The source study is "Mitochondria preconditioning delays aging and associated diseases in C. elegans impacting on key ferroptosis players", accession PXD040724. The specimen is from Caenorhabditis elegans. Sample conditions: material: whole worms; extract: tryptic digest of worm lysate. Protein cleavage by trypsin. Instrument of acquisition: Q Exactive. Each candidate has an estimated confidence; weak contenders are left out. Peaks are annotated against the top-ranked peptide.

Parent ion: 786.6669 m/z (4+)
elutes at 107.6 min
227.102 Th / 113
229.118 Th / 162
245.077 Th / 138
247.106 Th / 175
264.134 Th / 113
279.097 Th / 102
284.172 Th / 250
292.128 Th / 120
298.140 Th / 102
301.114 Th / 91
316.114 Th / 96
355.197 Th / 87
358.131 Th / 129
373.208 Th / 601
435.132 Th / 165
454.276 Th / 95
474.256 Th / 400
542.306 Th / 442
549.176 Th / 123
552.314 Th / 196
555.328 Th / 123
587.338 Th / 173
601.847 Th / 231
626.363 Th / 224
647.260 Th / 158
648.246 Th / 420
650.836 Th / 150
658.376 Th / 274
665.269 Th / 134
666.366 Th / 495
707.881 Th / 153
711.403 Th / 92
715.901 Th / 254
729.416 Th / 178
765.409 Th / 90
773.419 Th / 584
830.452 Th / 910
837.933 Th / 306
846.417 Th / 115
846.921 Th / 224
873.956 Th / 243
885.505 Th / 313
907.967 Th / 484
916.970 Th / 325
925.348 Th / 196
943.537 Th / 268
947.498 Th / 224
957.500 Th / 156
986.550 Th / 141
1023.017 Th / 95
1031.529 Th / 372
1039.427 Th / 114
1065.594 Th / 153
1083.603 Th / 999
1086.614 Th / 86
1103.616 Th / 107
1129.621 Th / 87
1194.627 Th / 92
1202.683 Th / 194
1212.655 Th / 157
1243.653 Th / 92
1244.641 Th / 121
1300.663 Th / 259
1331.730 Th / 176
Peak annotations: 227.10: int. PE, 229.12: y4-NH3++, 245.08: int. DE, 298.14: int. PEA, 316.11: int. DEA, 355.20: y3-H2O, 373.21: y3, 474.26: y4, 542.31: y11++, 552.31: b10++, 587.34: y5, 601.85: b11++, 658.38: y6, 666.37: b12++, 711.40: y7-H2O, 715.90: b13++, 729.42: y7, 773.42: b14++, 837.93: b15++, 885.51: y9, 907.97: b17-H2O++, 916.97: b17++, 957.50: b18-H2O++, 986.55: y10, 1065.59: y11-H2O, 1083.60: y11, 1103.62: b10, 1194.63: y12-H2O, 1202.68: b11, 1212.66: y12, 1243.65: b24++, 1331.73: b12
Candidate: IKVHLNTPEAVEVDEASVEPTVGAAITPEK - high
Modified residues: none
Chemical formula: C138H227N35O48
Precursor mass error: -0.4 ppm
Bonds covered: 16 of 29
Measured neutral mass: 3142.638 Da